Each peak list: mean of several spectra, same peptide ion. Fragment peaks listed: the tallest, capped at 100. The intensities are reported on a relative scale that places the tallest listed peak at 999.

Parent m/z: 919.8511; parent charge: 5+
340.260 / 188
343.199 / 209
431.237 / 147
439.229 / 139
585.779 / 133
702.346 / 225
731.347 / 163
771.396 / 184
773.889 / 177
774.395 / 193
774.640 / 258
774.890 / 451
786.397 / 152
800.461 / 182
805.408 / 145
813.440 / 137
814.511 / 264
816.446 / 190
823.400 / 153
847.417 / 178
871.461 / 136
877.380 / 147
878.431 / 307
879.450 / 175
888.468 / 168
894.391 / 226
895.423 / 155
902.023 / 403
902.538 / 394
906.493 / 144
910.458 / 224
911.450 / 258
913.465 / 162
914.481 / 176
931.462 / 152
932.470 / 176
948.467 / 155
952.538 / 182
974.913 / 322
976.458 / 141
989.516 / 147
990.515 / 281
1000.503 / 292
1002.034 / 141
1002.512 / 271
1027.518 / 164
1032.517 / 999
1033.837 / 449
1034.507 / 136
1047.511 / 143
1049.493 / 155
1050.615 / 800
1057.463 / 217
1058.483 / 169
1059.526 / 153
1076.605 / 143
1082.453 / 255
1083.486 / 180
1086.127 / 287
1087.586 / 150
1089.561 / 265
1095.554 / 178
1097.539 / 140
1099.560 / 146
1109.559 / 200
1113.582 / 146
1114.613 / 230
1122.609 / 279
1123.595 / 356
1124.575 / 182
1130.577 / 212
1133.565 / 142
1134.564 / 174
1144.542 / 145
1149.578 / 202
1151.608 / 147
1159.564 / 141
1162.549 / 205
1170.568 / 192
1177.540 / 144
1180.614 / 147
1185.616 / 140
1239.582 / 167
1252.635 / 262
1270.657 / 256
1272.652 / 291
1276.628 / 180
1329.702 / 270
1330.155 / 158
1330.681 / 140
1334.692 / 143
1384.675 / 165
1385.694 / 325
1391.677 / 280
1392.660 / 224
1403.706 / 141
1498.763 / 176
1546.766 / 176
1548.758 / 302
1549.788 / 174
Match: VMAENSVYYLSEIPGVN[+0.9840]AIMFGHAHAVFPGKDFADIEGADIAK (prob. 0.90)
Modified residues: deamidation on N17 | Elemental formula: C209H312N50O63S2 | Calculated monoisotopic mass: 4594.2189 Da | Intensity explained: 27% | Cleavages seen: 19 of 42 | Species: Escherichia coli | Order not shown by the fragments: V1-V7, E12-I13, G15-V16, N17-I19, M20-F21, G22-H25, A26-V27, K31-D32, I36-K43
Identified fragments: 731.347 b7; 773.889 y15^2; 774.395 y15^2 iso1; 816.446 y8; 847.417 y16^2; 877.380 b8-NH3; 888.468 y17-NH3^2; 894.391 b8; 911.450 b25^3; 913.465 y9-H2O; 914.481 y9-NH3; 931.462 y9; 932.470 y18^2; 948.467 y27^3; 1000.503 y29^3; 1002.512 y10; 1027.518 y20-H2O^2; 1049.493 b29^3; 1057.463 b9; 1058.483 b9 iso1; 1113.582 y32^3; 1124.575 y22-H2O^2; 1133.565 y22^2; 1149.578 y11; 1170.568 b10; 1239.582 b11-H2O; 1272.652 y24^2; 1392.660 y13; 1546.766 y15; 1548.758 y30^2

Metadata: The specimen is from Escherichia coli. Fragmentation | HCD.